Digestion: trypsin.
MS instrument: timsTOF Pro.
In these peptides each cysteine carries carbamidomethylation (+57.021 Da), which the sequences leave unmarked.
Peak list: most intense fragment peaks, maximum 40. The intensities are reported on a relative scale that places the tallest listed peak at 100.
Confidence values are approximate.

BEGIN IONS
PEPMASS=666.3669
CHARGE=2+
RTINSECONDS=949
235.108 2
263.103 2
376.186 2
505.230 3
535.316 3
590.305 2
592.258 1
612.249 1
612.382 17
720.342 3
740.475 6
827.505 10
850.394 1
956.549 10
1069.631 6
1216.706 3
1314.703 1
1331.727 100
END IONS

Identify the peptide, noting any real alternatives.
DFLESKPLINR 0.99

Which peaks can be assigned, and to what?
parent 1331.727; y5 612.382; y8 956.549; y7 827.505; y6 740.475; y9 1069.631; y10 1216.706; y9++ 535.316; b4 505.230; a2 235.108; b2 263.103; b3 376.186; b5 592.258

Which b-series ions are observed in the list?
b2, b3, b4 and b5.